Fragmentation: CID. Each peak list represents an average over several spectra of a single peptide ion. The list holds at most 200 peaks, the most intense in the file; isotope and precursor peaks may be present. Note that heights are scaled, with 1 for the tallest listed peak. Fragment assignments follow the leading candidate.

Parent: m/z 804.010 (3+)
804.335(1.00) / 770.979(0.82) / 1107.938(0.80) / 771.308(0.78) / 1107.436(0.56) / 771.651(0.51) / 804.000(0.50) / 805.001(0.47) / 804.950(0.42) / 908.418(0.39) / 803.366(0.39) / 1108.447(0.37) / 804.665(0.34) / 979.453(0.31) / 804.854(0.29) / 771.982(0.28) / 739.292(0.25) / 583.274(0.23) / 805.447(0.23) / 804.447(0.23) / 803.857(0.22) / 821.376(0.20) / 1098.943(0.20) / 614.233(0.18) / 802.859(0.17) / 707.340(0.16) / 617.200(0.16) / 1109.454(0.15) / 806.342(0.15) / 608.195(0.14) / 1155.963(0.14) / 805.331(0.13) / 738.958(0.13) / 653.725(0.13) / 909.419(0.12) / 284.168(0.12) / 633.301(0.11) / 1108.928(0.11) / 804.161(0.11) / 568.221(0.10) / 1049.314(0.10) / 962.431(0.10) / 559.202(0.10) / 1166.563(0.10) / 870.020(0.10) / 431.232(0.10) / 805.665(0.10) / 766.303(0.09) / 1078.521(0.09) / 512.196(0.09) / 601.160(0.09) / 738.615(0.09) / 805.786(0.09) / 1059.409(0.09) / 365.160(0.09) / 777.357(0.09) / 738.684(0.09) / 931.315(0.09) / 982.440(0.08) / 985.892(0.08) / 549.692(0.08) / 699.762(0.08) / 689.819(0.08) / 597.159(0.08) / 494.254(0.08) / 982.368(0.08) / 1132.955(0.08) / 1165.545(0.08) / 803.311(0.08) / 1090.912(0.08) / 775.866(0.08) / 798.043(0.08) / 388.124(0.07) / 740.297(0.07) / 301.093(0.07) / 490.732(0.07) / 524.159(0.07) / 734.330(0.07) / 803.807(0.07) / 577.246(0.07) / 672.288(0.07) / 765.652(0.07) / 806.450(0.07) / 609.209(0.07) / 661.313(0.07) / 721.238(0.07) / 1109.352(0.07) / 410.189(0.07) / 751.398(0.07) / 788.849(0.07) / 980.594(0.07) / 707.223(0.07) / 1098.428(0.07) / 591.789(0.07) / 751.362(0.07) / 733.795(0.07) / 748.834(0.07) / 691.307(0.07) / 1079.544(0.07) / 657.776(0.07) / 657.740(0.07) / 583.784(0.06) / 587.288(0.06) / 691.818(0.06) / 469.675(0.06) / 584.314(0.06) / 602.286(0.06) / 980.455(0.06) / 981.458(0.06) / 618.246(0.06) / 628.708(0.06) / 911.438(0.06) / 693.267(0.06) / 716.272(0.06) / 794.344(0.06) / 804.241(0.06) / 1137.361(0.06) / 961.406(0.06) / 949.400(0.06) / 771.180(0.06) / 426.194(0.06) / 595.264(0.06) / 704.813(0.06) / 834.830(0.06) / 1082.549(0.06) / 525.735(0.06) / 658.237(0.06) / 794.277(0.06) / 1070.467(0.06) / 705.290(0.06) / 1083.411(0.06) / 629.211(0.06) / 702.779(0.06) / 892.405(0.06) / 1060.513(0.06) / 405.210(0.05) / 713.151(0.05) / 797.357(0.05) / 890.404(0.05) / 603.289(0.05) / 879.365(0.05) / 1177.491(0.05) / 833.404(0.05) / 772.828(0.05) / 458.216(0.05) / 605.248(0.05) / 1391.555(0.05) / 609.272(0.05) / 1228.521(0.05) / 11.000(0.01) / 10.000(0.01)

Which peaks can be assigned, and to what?
ion	m/z
y2	284.17
b4-18	405.21
y3	431.23
int. PPEED	568.22
y10^2	583.27
y10^2 M+1	583.78
y12^2	691.31
y12^2 M+1	691.82
y5	707.34
y19^3	738.62
y19^3 M+1	738.96
y19^3 M+2	739.29
y13^2	748.83
y20^3	770.98
y20^3 M+1	771.31
y20^3 M+2	771.65
y20^3 M+3	771.98
parent^3	804.00
parent^3 M+1	804.34
parent^3 M+2	804.67
parent^3 M+3	805.00
y6	821.38
y7-18	890.40
y7	908.42
y7 M+1	909.42
y8-17	962.43
y8	979.45
y8 M+1	980.46
y8 M+2	981.46
y17-17^2	985.89
y9-18	1060.51
y9	1078.52
y19-17^2	1098.94
y19^2	1107.44
y19^2 M+1	1107.94
y19^2 M+2	1108.45
y20^2	1155.96
y10	1165.55
y10 M+1	1166.56

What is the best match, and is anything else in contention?
VPPEEDSC[Carbamidomethyl]DSESVASNFEFHK (confidence 0.99)